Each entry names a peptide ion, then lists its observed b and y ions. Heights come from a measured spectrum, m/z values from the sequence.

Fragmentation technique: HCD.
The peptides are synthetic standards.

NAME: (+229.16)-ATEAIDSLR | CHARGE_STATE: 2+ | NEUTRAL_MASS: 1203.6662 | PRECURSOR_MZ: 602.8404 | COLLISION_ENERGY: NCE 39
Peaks
175.119=0.390 (y1) | 288.203=0.040 (y2)
301.207=0.130 (b1) | 375.235=0.660 (y3)
402.255=0.060 (b2) | 490.262=0.020 (y4)
531.298=0.140 (b3) | 602.335=0.300 (b4)
603.346=1.000 (y5) | 674.383=0.070 (y6)
715.419=0.070 (b5) | 803.426=0.020 (y7)
830.446=0.230 (b6) | 904.473=0.050 (y8)
917.478=0.070 (b7)
//

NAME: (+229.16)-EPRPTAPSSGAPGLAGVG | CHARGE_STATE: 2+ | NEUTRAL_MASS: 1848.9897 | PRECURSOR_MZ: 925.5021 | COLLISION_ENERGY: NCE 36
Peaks
175.108=0.040 (y2) | 232.129=0.020 (y3)
303.166=0.020 (y4) | 359.213=0.260 (b1)
570.325=0.210 (y7) | 576.814=0.020 (b9++)
605.325=0.200 (b10++) | 612.367=0.050 (b3)
640.843=0.490 (b11++) | 689.370=0.120 (b12++)
717.881=1.000 (b13++) | 774.423=0.490 (b14++)
809.941=0.290 (b15++) | 838.452=0.350 (b16++)
881.504=0.060 (b6) | 887.986=0.050 (b17++)
969.500=0.010 (y12) | 1065.589=0.020 (b8)
1152.621=0.020 (b9) | 1209.642=0.100 (b10)
1280.680=0.350 (b11) | 1434.754=0.070 (b13)
1491.791=0.070 (y17) | 1547.838=0.010 (b14)
1675.896=0.020 (b16)
//

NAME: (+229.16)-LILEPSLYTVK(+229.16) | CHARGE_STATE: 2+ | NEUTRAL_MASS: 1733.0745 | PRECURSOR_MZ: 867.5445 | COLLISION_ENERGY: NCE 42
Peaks
343.254=1.000 (b1) | 376.276=0.430 (y1)
456.338=0.690 (b2) | 475.344=0.170 (y2)
569.422=0.350 (b3) | 576.392=0.190 (y3)
698.465=0.310 (b4) | 739.455=0.100 (y4)
795.518=0.020 (b5) | 852.539=0.030 (y5)
882.550=0.050 (b6) | 939.571=0.020 (y6)
995.634=0.020 (b7) | 1036.624=0.120 (y7)
1158.697=0.010 (b8) | 1165.667=0.020 (y8)
1278.751=0.010 (y9)
//

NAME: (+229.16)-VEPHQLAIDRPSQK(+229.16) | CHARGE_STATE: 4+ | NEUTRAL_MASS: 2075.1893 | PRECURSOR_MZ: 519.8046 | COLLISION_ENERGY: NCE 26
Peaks
346.700=0.286 (b4++) | 376.276=0.071 (y1)
410.729=0.607 (b5++) | 422.764=0.071 (y5++)
458.281=0.643 (b2) | 467.271=0.214 (b6++)
480.277=0.107 (y6++) | 502.790=0.071 (b7++)
507.961=0.107 (y11+++) | 536.819=0.179 (y7++)
540.312=1.000 (y12+++) | 555.334=0.107 (b3)
572.338=0.643 (y8++) | 628.880=0.893 (y9++)
692.393=0.250 (b4) | 692.909=0.643 (y10++)
//

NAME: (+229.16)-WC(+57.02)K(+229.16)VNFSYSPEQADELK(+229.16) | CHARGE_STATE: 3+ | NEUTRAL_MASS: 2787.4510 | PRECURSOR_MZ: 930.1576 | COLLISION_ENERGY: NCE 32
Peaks
376.276=0.389 (y1) | 416.250=0.111 (b1)
467.273=0.111 (b3++) | 489.360=0.278 (y2)
516.807=0.111 (b4++) | 573.828=0.278 (b5++)
579.814=0.278 (y8++) | 618.402=0.389 (y3)
623.330=0.111 (y9++) | 647.363=0.333 (b6++)
690.879=0.556 (b7++) | 733.429=0.278 (y4)
772.410=0.556 (b8++) | 804.466=0.333 (y5)
815.926=1.000 (b9++) | 928.974=0.222 (b11++)
932.525=0.167 (y6) | 933.538=0.111 (b3)
993.003=0.167 (b12++) | 1028.522=0.111 (b13++)
1086.035=0.111 (b14++) | 1150.557=0.056 (b15++)
1158.620=0.444 (y8) | 1245.652=0.167 (y9)
//

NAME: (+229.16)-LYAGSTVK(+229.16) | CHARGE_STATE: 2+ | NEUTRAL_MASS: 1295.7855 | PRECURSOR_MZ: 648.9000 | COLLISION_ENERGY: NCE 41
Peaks
343.254=1.000 (b1) | 376.276=0.670 (y1)
475.344=0.320 (y2) | 506.318=0.500 (b2)
576.392=0.100 (y3) | 577.355=0.250 (b3)
634.376=0.140 (b4) | 663.424=0.110 (y4)
720.445=0.370 (y5) | 721.408=0.130 (b5)
791.482=0.430 (y6) | 822.456=0.240 (b6)
954.546=0.390 (y7)
//

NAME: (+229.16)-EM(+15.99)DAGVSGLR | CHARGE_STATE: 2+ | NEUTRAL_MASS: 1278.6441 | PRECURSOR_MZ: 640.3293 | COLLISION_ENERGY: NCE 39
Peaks
175.119=0.640 (y1) | 288.203=0.030 (y2)
345.224=0.120 (y3) | 359.213=0.350 (b1)
432.257=0.070 (y4) | 506.248=0.010 (b2)
531.325=0.020 (y5) | 588.346=0.100 (y6)
621.275=0.150 (b3) | 659.383=1.000 (y7)
692.312=0.040 (b4) | 749.334=0.090 (b5)
774.410=0.140 (y8) | 848.402=0.040 (b6)
921.446=0.020 (y9) | 935.434=0.010 (b7)
992.456=0.050 (b8) | 1105.540=0.010 (b9)
//

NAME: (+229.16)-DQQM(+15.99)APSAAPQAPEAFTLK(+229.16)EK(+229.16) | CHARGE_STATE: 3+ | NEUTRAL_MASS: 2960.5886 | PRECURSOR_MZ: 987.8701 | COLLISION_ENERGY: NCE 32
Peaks
345.197=0.140 (b1) | 376.276=0.220 (y1)
431.792=0.040 (y3++) | 473.256=0.100 (b2)
488.334=0.050 (y4++) | 505.318=0.150 (y2)
538.858=0.100 (y5++) | 601.314=0.210 (b3)
612.392=0.110 (y6++) | 647.910=0.190 (y7++)
748.350=0.200 (b4) | 760.958=0.980 (y9++)
796.477=0.330 (y10++) | 819.387=0.600 (b5)
860.506=0.030 (y11++) | 862.576=0.190 (y3)
909.032=1.000 (y12++) | 916.440=0.010 (b6)
944.551=0.180 (y13++) | 975.660=0.120 (y4)
980.069=0.060 (y14++) | 1003.472=0.070 (b7)
1023.585=0.020 (y15++) | 1072.112=0.300 (y16++)
1074.509=0.220 (b8) | 1076.708=0.180 (y5)
1107.630=0.060 (y17++) | 1145.546=0.680 (b9)
1181.148=0.010 (y18++) | 1223.776=0.160 (y6)
1229.146=0.030 (b19++) | 1245.177=0.010 (y19++)
1293.667=0.030 (b20++) | 1294.813=0.090 (y7)
1309.207=0.010 (y20++) | 1423.856=0.050 (y8)
1441.694=0.120 (b12) | 1520.909=0.560 (y9)
1591.946=0.090 (y10) | 1720.005=0.020 (y11)
1817.057=0.100 (y12)
//

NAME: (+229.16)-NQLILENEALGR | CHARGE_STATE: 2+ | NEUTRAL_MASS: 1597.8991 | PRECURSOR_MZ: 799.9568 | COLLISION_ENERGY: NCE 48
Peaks
175.119=0.510 (y1) | 232.140=0.140 (y2)
344.213=0.700 (b1) | 345.224=0.100 (y3)
416.262=0.320 (y4) | 472.272=1.000 (b2)
545.304=0.050 (y5) | 585.356=0.790 (b3)
659.347=0.130 (y6) | 698.440=0.440 (b4)
788.390=0.040 (y7) | 811.524=0.130 (b5)
901.474=0.060 (y8) | 940.567=0.050 (b6)
1014.558=0.040 (y9) | 1054.609=0.020 (b7)
1127.642=0.020 (y10)
//

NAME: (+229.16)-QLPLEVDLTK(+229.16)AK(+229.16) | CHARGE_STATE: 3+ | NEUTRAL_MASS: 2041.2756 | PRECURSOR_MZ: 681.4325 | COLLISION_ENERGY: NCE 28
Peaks
358.229=0.005 (b1) | 376.276=0.002 (y1)
402.789=0.001 (y3++) | 447.313=0.002 (y2)
453.313=0.001 (y4++) | 471.313=0.009 (b2)
509.855=0.023 (y5++) | 567.368=0.001 (y6++)
616.903=0.004 (y7++) | 681.424=1.000 (y8++)
786.492=0.012 (y10++) | 798.492=0.002 (b10++)
804.571=0.001 (y3) | 810.492=0.002 (b5)
834.011=0.002 (b11++) | 843.034=0.004 (y11++)
905.618=0.001 (y4) | 1024.588=0.005 (b7)
//